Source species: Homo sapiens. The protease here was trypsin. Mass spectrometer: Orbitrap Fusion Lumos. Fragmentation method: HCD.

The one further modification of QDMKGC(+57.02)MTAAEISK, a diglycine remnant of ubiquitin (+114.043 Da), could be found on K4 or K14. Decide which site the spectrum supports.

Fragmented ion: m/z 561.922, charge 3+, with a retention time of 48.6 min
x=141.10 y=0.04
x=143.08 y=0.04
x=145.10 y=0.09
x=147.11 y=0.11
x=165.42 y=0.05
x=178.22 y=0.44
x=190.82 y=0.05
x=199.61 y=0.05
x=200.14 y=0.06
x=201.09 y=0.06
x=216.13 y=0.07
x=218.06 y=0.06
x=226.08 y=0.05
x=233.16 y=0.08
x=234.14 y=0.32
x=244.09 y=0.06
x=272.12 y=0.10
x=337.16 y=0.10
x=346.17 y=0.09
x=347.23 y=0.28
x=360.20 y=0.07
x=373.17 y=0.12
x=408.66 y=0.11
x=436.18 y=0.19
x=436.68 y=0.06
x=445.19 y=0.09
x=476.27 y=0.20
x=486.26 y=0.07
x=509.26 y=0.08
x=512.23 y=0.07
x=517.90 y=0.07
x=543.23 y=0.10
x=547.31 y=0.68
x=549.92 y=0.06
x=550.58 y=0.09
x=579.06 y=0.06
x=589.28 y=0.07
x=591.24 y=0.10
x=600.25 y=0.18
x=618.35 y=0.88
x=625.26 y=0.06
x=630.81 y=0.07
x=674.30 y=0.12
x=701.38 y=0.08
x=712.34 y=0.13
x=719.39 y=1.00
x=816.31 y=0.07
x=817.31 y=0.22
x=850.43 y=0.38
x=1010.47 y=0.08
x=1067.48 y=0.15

Checked against y5 at 547.31, y6 at 618.35 and y7 at 719.39: K4 fits, no fit for K14. Site assignment: K4 (QDMK(+114.04)GC(+57.02)MTAAEISK).

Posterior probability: 99%
What each peak is: 719.39 is y7 | 618.35 is y6 | 547.31 is y5 | 850.43 is y8 | 234.14 is y2 | 347.23 is y3 | 817.31 is b6-NH3 | 476.27 is y4 | 600.25 is b4-NH3 | 1067.48 is y10 | 373.17 is int TAAE | 674.30 is b5 | 408.66 is b6-H2O^2+ | 147.11 is y1 | 591.24 is int MK(+114.04)GC(+57.02) | 272.12 is int AAE | 701.38 is y7-H2O | 1010.47 is y9 | 216.13 is y2-H2O | 816.31 is b6-H2O | 360.20 is y7^2+ | 201.09 is int AE | 244.09 is b2 | 218.06 is int GC(+57.02) | 226.08 is b2-H2O | 143.08 is int AA